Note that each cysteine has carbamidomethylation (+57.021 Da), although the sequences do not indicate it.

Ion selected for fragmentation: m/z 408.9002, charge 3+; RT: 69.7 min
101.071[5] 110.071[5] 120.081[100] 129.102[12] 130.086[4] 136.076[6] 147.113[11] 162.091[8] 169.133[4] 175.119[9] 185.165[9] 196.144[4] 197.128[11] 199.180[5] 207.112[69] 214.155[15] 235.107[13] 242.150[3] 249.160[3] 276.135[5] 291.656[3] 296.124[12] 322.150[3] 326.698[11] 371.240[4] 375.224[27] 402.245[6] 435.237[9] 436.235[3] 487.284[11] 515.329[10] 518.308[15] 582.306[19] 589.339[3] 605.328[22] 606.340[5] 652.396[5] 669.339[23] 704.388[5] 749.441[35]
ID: SFQIPHLLNR (confidence 99%)
Modified residues: none
Calculated mass: 1223.6775 Da
Precursor error: +1.0 ppm
Intensity explained: 60%
Observed mass: 1223.679 Da
Residues whose order the peaks leave open: S1-F2, Q3-I4, L8-N9
Marked peaks: 175.12 = y1 +R, 402.25 = y3 +LN, 515.33 = y4 +L, 326.70 = y5 2+ +H, 749.44 = y6 +P, 375.22 = y6 2+, 235.11 = b2 +SF, 487.28 = y8-NH3 2+, 207.11 = a2, 214.16 = internal QI-CO, 242.15 = internal QI, 276.14 = internal FQ, 101.07 = immonium Q, 110.07 = immonium H, 120.08 = immonium F

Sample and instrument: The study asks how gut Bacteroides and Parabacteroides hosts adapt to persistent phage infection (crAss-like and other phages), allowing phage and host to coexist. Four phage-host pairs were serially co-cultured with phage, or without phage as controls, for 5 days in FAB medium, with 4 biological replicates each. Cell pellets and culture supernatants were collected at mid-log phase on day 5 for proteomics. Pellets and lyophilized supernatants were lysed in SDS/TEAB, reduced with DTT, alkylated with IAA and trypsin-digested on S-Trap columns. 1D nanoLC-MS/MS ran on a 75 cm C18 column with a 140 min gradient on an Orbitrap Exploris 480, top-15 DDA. The digestion used trypsin. MS/MS on Orbitrap Exploris 480, fragmentation by HCD.